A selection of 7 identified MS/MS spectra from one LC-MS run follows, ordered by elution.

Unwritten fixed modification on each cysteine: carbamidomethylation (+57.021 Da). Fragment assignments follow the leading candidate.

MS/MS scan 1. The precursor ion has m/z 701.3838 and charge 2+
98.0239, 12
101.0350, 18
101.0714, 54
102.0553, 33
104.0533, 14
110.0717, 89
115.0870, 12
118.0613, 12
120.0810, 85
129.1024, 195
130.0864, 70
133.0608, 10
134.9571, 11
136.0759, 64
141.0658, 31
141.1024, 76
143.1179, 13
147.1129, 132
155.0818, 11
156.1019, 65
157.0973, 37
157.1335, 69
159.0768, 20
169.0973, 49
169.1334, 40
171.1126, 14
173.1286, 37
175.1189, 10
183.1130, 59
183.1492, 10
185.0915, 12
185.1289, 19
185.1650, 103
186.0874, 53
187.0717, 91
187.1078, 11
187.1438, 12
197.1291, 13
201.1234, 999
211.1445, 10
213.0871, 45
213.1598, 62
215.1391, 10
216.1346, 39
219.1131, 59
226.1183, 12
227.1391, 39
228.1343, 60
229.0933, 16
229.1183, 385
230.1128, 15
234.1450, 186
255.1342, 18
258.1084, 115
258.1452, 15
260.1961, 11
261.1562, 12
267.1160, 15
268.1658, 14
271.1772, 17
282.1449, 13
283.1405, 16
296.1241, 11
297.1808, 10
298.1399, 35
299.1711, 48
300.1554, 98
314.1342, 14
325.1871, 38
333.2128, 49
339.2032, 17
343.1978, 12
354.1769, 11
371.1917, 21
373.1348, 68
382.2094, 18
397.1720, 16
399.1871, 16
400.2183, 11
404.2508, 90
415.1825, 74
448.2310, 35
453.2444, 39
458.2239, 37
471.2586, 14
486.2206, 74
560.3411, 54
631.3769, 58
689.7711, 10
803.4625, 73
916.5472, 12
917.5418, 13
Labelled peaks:
y1 +K	147.1129
y2 +S	234.1450
y3 +V	333.2128
y4 +A	404.2508
y6 +GV	560.3411
y7 +A	631.3769
y9 +TA	803.4625
y10 +I	916.5472
b2 +DI	229.1183
b3 +A	300.1554
b4 +D	415.1825
b5 +A	486.2206
y1-H2O	129.1024
y1-NH3	130.0864
y2-H2O	216.1346
y8-NH3²⁺	343.1978
b3-H2O	282.1449
b4-H2O	397.1720
a2	201.1234
a5	458.2239
int VA-CO	143.1179
int GV	157.0973
int IA-CO	157.1335
int AD-CO	159.0768
int VS-H2O	169.0973
int VA	171.1126
int IA	185.1289
int AD	187.0717
int VS	187.1078
int IT-CO	187.1438
int IT-H2O	197.1291
int IT	215.1391
int AGV	228.1343
int ADA	258.1084
int AVS	258.1452
int AAGV	299.1711
int IADA	371.1917
Likeliest peptide: DIADAITAAGVAVSK, confident, 99%
Error: +1.4 ppm
Explained intensity: 67%
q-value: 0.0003
From protein: Large ribosomal subunit protein bL9 (rplI, A0A191W131)
Observed mass: 1400.753 Da

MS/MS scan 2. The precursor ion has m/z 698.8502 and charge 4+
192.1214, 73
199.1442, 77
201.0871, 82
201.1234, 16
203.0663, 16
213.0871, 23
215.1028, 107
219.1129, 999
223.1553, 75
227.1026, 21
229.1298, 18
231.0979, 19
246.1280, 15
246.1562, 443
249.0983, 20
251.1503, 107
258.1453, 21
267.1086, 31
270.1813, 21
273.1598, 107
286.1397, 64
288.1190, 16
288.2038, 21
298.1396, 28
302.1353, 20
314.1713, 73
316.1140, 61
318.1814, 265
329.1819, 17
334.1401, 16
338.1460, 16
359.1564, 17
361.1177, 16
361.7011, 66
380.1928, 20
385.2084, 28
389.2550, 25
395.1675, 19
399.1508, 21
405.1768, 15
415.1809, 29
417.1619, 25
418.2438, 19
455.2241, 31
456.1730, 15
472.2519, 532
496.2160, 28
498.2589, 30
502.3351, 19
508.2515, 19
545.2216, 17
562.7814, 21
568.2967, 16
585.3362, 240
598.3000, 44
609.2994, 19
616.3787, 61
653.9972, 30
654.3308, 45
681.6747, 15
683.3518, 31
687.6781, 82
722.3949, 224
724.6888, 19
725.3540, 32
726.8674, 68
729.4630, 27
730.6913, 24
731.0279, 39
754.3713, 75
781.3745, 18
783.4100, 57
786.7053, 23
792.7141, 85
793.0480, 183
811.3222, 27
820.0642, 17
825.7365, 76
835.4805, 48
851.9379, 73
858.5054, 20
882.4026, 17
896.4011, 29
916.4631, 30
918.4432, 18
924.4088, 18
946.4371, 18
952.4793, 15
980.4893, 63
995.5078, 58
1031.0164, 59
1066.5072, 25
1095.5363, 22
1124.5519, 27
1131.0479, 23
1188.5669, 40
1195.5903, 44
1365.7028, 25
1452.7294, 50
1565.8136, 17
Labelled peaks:
y2 +AR	246.1562
y4 +PE	472.2519
y5 +L	585.3362
y6 +H	722.3949
y6²⁺	361.7011
y7 +L	835.4805
y7²⁺	418.2438
y8 +C	995.5078
y8²⁺	498.2589
y9 +E	1124.5519
y9²⁺	562.7814
y10 +A	1195.5903
y10²⁺	598.3000
y12 +GL	1365.7028
y12²⁺	683.3518
y13 +S	1452.7294
y13²⁺	726.8674
y14 +L	1565.8136
y14²⁺	783.4100
y15²⁺ +H	851.9379
y15³⁺	568.2967
y16²⁺ +E	916.4631
y18²⁺ +GA	980.4893
y18³⁺	653.9972
y19²⁺ +T	1031.0164
y19³⁺	687.6781
y20²⁺ +E	1095.5363
y20³⁺	730.6913
y21²⁺ +A	1131.0479
y21³⁺	754.3713
y22²⁺ +D	1188.5669
y22³⁺	792.7141
y23³⁺ +V	825.7365
b2 +FA	219.1129
b3 +V	318.1814
y2-NH3	229.1298
y4-NH3	455.2241
int VV	199.1442
int AE	201.0871
int LS	201.1234
int ET-H2O	213.0871
int VD	215.1028
int HL-CO	223.1553
int PE	227.1026
int ET	231.0979
int EH-H2O	249.0983
int HL	251.1503
int LSG	258.1453
int EH	267.1086
int AVV	270.1813
int VDA	286.1397
int ETG	288.1190
int PEA	298.1396
int AET	302.1353
int VVD	314.1713
int DAE	316.1140
int SGLA	329.1819
int AEH	338.1460
int AETG	359.1564
int AEC	361.1177
int EHL	380.1928
int AVVD	385.2084
int GAEH	395.1675
int VDAE	415.1809
int DAET	417.1619
y18³⁺ isotope	654.3308
y20³⁺ isotope	731.0279
y22³⁺ isotope	793.0480
Likeliest peptide: FAVVDAETGAEHLSGLAECLHLPEAR, confident, 99%
Error: +4.2 ppm
Explained intensity: 87%
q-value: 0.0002
From protein: Acetate kinase (ackA, A0A191W4S3)
Observed mass: 2791.372 Da

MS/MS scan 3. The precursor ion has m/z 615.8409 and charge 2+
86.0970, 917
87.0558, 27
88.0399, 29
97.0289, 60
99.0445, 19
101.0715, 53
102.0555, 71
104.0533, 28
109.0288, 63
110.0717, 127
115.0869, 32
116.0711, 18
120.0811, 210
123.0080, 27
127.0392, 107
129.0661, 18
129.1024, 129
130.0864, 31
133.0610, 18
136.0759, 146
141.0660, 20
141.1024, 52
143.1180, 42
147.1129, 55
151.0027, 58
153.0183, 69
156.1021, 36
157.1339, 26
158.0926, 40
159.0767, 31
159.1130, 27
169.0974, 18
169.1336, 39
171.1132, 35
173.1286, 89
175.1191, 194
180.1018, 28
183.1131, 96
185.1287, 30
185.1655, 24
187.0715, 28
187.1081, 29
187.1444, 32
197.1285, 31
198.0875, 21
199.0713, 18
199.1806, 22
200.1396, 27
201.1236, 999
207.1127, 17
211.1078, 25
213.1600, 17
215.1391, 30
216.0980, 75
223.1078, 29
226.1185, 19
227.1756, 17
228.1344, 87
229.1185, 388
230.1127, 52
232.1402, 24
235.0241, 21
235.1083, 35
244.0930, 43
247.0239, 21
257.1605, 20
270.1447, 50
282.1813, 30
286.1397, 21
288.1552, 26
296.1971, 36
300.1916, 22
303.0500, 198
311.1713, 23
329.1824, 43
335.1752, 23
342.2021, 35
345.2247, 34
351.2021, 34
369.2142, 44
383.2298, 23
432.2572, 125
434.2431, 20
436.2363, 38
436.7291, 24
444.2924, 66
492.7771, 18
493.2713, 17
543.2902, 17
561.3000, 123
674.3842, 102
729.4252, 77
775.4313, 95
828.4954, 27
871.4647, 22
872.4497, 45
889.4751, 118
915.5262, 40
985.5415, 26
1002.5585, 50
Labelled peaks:
y1 +R	175.1191
y3 +AV	345.2247
y4 +S	432.2572
y5 +E	561.3000
y6 +L	674.3842
y7 +T	775.4313
y8 +N	889.4751
y9 +L	1002.5585
b2 +DI	229.1185
b3 +L	342.2021
y1-NH3	158.0926
y2-NH3	257.1605
y5-H2O	543.2902
y6-NH3²⁺	329.1824
y8-H2O	871.4647
y8-NH3	872.4497
y8-H2O²⁺	436.2363
y8-NH3²⁺	436.7291
y9-NH3	985.5415
y9-H2O²⁺	492.7771
y9-NH3²⁺	493.2713
b2-H2O	211.1078
a1	88.0399
a2	201.1236
int SA-H2O	141.0660
int AV-CO	143.1180
int SA	159.0767
int AV	171.1132
int TL-CO	187.1444
int TL-H2O	197.1285
int NT-H2O	198.0875
int IL-CO	199.1806
int LN-CO	200.1396
int TL	215.1391
int NT	216.0980
int IL	227.1756
int LN	228.1344
immonium L/I	86.0970
immonium N	87.0558
immonium E	102.0555
Likeliest peptide: DILNTLESAVR, confident, 99%
Error: +4.6 ppm
Explained intensity: 59%
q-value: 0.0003
Observed mass: 1229.667 Da
Probable second peptide in the scan: ISLSVLGDVLGR/2 at m/z 614.87, with y2 232.1402, y4 444.2924, y7 729.4252, y8 828.4954, y9 915.5262

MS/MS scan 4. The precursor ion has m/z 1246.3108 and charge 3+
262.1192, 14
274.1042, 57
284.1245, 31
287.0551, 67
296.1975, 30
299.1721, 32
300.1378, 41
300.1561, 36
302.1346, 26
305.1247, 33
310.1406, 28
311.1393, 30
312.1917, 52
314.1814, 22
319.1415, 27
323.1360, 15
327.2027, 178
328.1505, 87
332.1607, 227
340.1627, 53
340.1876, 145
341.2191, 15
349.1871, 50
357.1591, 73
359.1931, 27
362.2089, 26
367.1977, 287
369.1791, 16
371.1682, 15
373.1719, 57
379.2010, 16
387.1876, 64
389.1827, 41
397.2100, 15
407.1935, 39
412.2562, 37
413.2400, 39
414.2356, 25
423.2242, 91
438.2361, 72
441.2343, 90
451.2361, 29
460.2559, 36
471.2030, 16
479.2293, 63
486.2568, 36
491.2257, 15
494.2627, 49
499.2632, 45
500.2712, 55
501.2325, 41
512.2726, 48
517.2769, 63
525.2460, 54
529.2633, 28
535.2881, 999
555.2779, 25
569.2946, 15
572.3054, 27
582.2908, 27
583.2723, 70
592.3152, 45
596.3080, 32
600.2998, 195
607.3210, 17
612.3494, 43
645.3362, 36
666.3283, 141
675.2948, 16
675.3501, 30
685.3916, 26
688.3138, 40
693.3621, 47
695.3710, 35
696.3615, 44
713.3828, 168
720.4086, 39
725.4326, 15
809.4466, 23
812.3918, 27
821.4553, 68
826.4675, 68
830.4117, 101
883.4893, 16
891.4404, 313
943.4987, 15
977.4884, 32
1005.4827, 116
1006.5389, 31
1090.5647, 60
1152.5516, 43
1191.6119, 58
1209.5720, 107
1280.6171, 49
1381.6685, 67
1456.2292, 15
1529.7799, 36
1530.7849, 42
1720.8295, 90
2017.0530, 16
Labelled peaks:
y3 +YGK	367.1977
y4 +A	438.2361
y5 +P	535.2881
y6 +M	666.3283
y8 +PQ	891.4404
y9 +N	1005.4827
y10 +F	1152.5516
y11 +G	1209.5720
y12 +A	1280.6171
y13 +T	1381.6685
y15²⁺ +EI	812.3918
y16 +P	1720.8295
y27²⁺	1456.2292
b3 +NIV	327.2027
b4 +S	414.2356
b5 +D	529.2633
b6 +A	600.2998
b7 +I	713.3828
b8 +L	826.4675
b9 +G	883.4893
y3-H2O	349.1871
y7-NH3²⁺	389.1827
b4-NH3	397.2100
b6-H2O	582.2908
b6-NH3	583.2723
b7-H2O	695.3710
b7-NH3	696.3615
b8-NH3	809.4466
a6	572.3054
a7	685.3916
int FN	262.1192
int SDA	274.1042
int VSD-H2O	284.1245
int LGQ	299.1721
int MPA	300.1378
int DAI	300.1561
int VSD	302.1346
int TPE-H2O	310.1406
int YF	311.1393
int LTP	312.1917
int GQK	314.1814
int GFN	319.1415
int TPE	328.1505
int PAY	332.1607
int NPQ	340.1627
int PEI	340.1876
int PQM	357.1591
int FLT	362.2089
int GQGQ	371.1682
int VSDA	373.1719
int SDAI	387.1876
int ILGQ	412.2562
int DAIL	413.2400
int LTPE	441.2343
int KPAY	460.2559
int NPQM	471.2030
int PAYF	479.2293
int PEITA	512.2726
int PQMPA	525.2460
int PEITAG	569.2946
int PAYFL	592.3152
int PQMPAY	688.3138
int PAYFLT	693.3621
Likeliest peptide: NIVSDAILGQGQKPAYFLTPEITAGFNPQMPAYGK, confident, 99%
Error: +3.6 ppm
Explained intensity: 78%
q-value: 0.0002
Observed mass: 3735.911 Da

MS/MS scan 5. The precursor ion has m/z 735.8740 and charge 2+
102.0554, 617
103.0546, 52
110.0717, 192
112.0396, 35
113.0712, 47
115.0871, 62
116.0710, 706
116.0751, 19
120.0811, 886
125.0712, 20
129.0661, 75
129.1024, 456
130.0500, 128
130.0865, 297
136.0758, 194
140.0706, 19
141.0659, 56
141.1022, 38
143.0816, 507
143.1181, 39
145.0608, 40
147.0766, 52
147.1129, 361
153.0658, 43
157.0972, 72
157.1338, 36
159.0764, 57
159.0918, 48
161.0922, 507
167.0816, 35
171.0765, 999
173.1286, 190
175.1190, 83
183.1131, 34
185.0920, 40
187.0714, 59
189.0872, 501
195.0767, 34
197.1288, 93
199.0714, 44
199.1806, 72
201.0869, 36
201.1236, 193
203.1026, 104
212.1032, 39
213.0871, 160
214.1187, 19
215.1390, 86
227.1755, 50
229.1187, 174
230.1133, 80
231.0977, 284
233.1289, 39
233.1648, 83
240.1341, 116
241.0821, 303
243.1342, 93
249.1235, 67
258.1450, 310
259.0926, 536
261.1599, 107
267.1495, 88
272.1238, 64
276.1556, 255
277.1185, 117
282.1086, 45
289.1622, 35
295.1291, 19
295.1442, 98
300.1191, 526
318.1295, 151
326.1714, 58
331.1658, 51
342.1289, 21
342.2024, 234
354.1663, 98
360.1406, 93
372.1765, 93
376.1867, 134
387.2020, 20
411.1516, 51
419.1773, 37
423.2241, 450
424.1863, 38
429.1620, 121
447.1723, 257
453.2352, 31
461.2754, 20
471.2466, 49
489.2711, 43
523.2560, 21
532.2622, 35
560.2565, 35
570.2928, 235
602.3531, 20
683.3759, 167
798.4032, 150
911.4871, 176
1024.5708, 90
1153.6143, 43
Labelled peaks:
y1 +K	147.1129
y2 +E	276.1556
y3 +F	423.2241
y4 +F	570.2928
y5 +L	683.3759
y6 +D	798.4032
y7 +L	911.4871
y8 +I	1024.5708
y9 +E	1153.6143
b2 +ST	189.0872
b3 +E	318.1295
b4 +E	447.1723
b5 +I	560.2565
y1-H2O	129.1024
y1-NH3	130.0865
y2-H2O	258.1450
b2-H2O	171.0765
b3-H2O	300.1191
b4-H2O	429.1620
a2	161.0922
a4	419.1773
a5	532.2622
int IL-CO	199.1806
int LD-CO	201.1236
int TE-CO	203.1026
int TE-H2O	213.0871
int EI-CO	215.1390
int IL	227.1755
int LD	229.1187
int TE	231.0977
int LF-CO	233.1648
int EE-H2O	241.0821
int EI	243.1342
int FE-CO	249.1235
int EE	259.0926
int LF	261.1599
int FF-CO	267.1495
int FE	277.1185
int FF	295.1442
int TEE-H2O	342.1289
int ILD	342.2024
int EEI-H2O	354.1663
int TEE	360.1406
int EEI	372.1765
int DLF	376.1867
int FFE	424.1863
int EILD	471.2466
int LDLF	489.2711
int DLFF	523.2560
immonium E	102.0554
immonium F	120.0811
Likeliest peptide: STEEILDLFFEK, confident, 99%
Error: +3.0 ppm
Explained intensity: 74%
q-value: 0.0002
From protein: DNA-directed RNA polymerase subunit beta (rpoB, A0A1Q1L9C9)
Observed mass: 1469.733 Da

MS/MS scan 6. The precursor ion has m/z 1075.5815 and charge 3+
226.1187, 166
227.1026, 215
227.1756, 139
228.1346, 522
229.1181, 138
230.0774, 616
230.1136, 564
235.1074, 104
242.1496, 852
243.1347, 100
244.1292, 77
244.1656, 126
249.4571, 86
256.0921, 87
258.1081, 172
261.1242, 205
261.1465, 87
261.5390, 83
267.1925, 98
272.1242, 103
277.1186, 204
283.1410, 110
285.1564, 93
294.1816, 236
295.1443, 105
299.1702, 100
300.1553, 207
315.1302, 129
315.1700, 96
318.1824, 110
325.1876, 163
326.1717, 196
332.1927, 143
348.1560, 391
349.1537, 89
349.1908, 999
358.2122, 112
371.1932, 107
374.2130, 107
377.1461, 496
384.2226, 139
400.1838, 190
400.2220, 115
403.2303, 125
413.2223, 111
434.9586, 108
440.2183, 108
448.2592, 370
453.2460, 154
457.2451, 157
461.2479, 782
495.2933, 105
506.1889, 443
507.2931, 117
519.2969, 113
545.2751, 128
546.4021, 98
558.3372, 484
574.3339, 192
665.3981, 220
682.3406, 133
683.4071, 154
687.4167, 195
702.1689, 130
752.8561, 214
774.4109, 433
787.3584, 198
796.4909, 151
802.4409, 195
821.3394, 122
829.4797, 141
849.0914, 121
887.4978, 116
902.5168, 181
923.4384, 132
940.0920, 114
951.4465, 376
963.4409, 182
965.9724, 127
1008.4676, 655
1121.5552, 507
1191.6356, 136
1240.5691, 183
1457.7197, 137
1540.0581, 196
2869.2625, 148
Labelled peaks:
y3 +MAK	349.1908
y4 +V	448.2592
y5 +A	519.2969
y9	951.4465
y10 +G	1008.4676
y11 +I	1121.5552
b3 +GIA	242.1496
b8	683.4071
b9 +I	796.4909
b8-H2O	665.3981
int AVG	228.1346
int GEA	258.1081
int IGE	300.1553
int GEAG	315.1302
int AIGE	371.1932
int LAAQ	384.2226
Likeliest peptide: GIAVGTLAIGEAGAANAGLLAAQIIGTSDEAVMAK, probable, 90%
Error: +3.2 ppm
Explained intensity: 31%
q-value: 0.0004
From protein: N5-carboxyaminoimidazole ribonucleotide mutase (purE, A0A1Q1LCW8)
Observed mass: 3223.723 Da

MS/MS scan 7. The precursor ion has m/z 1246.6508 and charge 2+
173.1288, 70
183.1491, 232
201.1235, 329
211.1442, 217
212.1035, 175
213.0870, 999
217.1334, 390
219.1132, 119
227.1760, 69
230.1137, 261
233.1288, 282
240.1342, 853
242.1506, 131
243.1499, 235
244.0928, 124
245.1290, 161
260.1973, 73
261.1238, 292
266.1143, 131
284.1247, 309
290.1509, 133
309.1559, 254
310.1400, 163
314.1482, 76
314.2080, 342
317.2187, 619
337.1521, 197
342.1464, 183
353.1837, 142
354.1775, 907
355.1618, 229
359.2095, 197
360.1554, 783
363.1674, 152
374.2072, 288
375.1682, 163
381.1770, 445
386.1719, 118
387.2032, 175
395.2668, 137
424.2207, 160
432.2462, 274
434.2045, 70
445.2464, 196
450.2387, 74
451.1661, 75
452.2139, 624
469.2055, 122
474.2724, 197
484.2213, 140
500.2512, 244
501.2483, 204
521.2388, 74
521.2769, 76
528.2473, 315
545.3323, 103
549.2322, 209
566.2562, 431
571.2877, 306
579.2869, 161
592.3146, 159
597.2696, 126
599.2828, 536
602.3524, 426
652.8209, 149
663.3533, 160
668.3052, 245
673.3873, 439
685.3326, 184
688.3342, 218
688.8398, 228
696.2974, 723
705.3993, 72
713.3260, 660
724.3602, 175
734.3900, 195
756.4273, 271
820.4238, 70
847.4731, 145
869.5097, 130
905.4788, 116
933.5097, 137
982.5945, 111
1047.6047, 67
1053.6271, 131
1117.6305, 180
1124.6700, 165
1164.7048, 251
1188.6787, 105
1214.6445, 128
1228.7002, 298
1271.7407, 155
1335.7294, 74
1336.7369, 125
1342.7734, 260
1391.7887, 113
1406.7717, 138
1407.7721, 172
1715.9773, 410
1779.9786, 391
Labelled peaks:
y2 +IK	260.1973
y3 +G	317.2187
y4 +D	432.2462
y5 +L	545.3323
y6 +G	602.3524
y7 +A	673.3873
y8 +M[+15.9949]	820.4238
y9 +L	933.5097
y11 +AL	1117.6305
y12 +A	1188.6787
y13 +F	1335.7294
y14 +A	1406.7717
y17 +PYL	1779.9786
b2 +FP	245.1290
b3 +D	360.1554
b5 +PA	528.2473
b6 +A	599.2828
b7 +N	713.3260
y8-CH4SO	756.4273
y9-CH4SO	869.5097
y10-CH4SO	982.5945
y11-CH4SO	1053.6271
y12-CH4SO	1124.6700
y13-CH4SO	1271.7407
y14-CH4SO	1342.7734
y17-CH4SO	1715.9773
b3-H2O	342.1464
b7-NH3	696.2974
a2	217.1334
a5	500.2512
a6	571.2877
a7	685.3326
precursor-CH4SO²⁺	1214.6445
int PAA	240.1342
int AGL	242.1506
int DPA	284.1247
int AFA	290.1509
int PDP	310.1400
int PAAN	354.1775
int DPAA	355.1618
int PYL	374.2072
int NPY	375.1682
int PDPA	381.1770
int PYLA	445.2464
int PDPAA	452.2139
int PDPAAN	566.2562
int PYLAF	592.3146
int PYLAFA	663.3533
y14 isotope	1407.7721
Likeliest peptide: FPDPAANPYLAFAALLM[+15.9949]AGLDGIK, confident, 99%
Error: +2.0 ppm
Explained intensity: 61%
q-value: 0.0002
Observed mass: 2491.287 Da

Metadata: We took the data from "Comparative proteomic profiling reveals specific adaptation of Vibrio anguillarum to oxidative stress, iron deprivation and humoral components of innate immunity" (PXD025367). Sample species: Vibrio anguillarum. Cultures in LB with 2% salt (LBs20) at 25°C harvested at several OD600 values or grown in M9va with salmon serum; pellet and secretome separated, bead homogenization, TCA precipitation, trypsin digestion, nanoLC-MS/MS on Ultimate 3000 with Q Exactive. Digestion was done with trypsin. Which instrument and fragmentation? Q Exactive and HCD.